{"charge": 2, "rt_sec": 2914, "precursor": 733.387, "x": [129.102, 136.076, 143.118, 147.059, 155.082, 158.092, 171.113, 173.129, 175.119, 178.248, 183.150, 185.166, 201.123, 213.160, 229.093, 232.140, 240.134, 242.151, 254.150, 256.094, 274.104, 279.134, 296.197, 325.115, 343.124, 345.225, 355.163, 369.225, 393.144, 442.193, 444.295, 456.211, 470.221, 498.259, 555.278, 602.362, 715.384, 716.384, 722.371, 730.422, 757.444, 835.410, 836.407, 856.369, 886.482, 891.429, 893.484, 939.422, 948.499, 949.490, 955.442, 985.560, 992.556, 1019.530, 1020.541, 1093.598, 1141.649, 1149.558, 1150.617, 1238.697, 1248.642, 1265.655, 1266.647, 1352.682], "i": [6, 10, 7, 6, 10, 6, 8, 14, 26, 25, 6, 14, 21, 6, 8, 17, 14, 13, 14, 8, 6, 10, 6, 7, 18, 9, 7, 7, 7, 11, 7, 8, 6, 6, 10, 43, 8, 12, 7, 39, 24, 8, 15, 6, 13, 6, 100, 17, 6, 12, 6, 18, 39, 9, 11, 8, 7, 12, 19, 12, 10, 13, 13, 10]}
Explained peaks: 136.076 = imm Y, 143.118 = int IG-CO, 158.092 = y1-NH3, 171.113 = int IG, 173.129 = a2, 175.119 = y1, 185.166 = int VI-CO, 201.123 = b2, 213.160 = int VI, 232.140 = y2, 256.094 = int DGT-H2O, 274.104 = int DGT, 345.225 = y3, 355.163 = b4-H2O, 444.295 = y4, 456.211 = b5-H2O, 555.278 = b6-H2O, 602.362 = y6, 730.422 = y7, 893.484 = y8, 992.556 = y9, 1093.598 = y10, 1150.617 = y11, 1265.655 = y12, 1352.682 = y13
Match: LSDGTVYQGTVIGR [0.99]
Calculated monoisotopic mass: 1464.7573 Da; Share of listed intensity explained: 52%; Backbone bonds with an ion: 12 of 13; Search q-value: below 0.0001; Neutral mass: 1464.759 Da; Order taken from the database: G9-T10
Apparently also in the isolation window: NNPGVVEPATEVLK (2+, m/z 733.89): 229.093 = b2, 757.444 = y7, 886.482 = y8, 985.560 = y9, 1141.649 = y11, 1238.697 = y12

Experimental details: Species: Moorella thermoacetica ATCC 39073. Protease used: trypsin. The instrument in this experiment was Orbitrap Fusion Lumos; ions were fragmented by HCD.